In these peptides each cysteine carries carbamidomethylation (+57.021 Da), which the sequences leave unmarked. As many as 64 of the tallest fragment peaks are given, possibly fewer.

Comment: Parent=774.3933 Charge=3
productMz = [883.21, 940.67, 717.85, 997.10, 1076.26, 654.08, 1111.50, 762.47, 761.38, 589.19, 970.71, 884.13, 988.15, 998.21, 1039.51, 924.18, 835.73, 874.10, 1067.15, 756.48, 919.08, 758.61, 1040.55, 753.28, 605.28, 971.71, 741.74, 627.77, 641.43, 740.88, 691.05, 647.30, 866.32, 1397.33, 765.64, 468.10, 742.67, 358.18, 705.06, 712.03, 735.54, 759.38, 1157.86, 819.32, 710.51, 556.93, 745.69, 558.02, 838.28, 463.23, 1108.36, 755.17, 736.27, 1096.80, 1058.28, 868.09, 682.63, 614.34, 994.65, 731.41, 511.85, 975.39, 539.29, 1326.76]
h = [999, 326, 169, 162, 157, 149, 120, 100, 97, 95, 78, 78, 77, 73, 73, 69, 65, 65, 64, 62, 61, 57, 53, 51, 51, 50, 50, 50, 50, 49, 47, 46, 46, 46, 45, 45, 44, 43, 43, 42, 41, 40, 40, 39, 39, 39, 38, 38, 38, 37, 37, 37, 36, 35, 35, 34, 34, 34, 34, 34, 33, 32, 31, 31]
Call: VAGTIN[+0.9840]SRESFYAYFKQNPK
Probability correct: 95%
Interpreted peaks: 883.21: y14^2, 940.67: y15^2, 717.85: y18^3, 997.10: y16^2, 1076.26: y18^2, 1111.50: y19^2, 761.38: y6 or y12^2, 589.19: y14^3, 358.18: y3, 614.34: y5, 539.29: b6-18, 1326.76: b12

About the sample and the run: Organism: Lactiplantibacillus plantarum WCFS1. Conditions of this sample: strain: WCFS1; material: culture supernatant proteins; medium: chemically defined medium; extract: TCA precipitation, SDS-PAGE gel slices; genotype: lgt deletion mutant; fraction: gel slice 5. Peptides were generated by digestion with trypsin. MS instrument: LTQ Orbitrap | fragmentation: CID. Fragment tolerance: 0.5 m/z.